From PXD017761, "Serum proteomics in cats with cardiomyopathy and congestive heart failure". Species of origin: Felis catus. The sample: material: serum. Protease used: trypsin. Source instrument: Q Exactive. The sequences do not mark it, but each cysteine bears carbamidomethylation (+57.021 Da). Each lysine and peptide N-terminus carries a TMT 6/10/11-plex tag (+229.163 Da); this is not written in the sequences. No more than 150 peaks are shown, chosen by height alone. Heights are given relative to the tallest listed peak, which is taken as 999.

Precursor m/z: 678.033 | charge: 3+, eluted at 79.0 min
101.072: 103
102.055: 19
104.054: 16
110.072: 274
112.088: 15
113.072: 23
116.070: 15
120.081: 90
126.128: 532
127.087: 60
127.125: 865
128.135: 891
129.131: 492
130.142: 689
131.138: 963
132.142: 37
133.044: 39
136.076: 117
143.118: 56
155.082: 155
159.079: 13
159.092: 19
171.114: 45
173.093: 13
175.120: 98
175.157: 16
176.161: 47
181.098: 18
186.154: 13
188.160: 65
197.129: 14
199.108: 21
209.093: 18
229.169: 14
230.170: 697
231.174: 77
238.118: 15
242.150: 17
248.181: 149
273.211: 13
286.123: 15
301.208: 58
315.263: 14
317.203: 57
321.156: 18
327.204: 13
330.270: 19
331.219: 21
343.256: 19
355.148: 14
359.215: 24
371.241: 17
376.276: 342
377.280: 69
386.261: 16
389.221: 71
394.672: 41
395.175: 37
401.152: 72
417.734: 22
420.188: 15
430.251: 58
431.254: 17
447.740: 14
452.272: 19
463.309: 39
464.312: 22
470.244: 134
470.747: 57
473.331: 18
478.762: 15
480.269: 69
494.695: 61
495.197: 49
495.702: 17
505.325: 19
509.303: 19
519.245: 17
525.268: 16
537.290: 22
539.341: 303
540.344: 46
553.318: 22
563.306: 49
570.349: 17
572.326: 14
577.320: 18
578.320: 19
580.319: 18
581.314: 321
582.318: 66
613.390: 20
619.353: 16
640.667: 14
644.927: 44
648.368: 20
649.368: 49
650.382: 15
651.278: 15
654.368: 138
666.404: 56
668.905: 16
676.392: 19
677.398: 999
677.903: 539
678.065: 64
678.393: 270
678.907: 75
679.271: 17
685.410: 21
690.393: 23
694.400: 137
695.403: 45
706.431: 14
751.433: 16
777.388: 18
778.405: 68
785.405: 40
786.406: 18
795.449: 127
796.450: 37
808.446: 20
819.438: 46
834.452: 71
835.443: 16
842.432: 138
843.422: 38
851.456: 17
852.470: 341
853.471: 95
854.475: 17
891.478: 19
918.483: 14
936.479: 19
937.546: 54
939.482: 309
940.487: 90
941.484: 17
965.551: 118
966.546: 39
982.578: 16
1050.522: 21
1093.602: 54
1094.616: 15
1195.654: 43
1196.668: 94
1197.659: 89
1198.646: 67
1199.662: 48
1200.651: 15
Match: SYTITGLQPGMDYK 0.99
Mods: only the fixed ones
Formula: C86[13C]8H148N18[15N]2O27S
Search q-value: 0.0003
From protein: Fibronectin (FN1, A0ABI7ZUC0)
Protein's organism: Felis catus
Measured neutral mass: 2031.077 Da
Peak assignments: y1 (376.276), y2 (539.341), y3 (654.368), y4 (785.405), y5 (842.432), y6 (939.482), y6^2+ (470.244), b1 (317.203), b2 (480.269), b3 (581.314), b4 (694.400), b5 (795.449), b6 (852.470), b7 (965.551), b8 (1093.602), y7-17 (1050.522), y7-18^2+ (525.268), b3-18 (563.306), b4-18 (676.392), b6-18 (834.452), a2 (452.272), a3 (553.318), a4 (666.404), internal PG-28 (127.087), internal GL-28 (143.118), internal PG (155.082), internal GL (171.114), internal LQ (242.150), internal PGM (286.123), internal PGMD (401.152), immonium Q (101.072), immonium M (104.054), immonium Y (136.076), intact tag (230.170), reporter (126.128), reporter (127.125), reporter (128.135), reporter (129.131), reporter (130.142), reporter (131.138), reporter isotope (132.142), intact tag isotope (231.174), y1 isotope (377.280), y6^2+ isotope (470.747), y2 isotope (540.344), b3 isotope (582.318), b4 isotope (695.403), y4 isotope (786.406), b5 isotope (796.450), b6 isotope (853.471), b6 2nd isotope (854.475), y6 isotope (940.487), y6 2nd isotope (941.484), b7 isotope (966.546)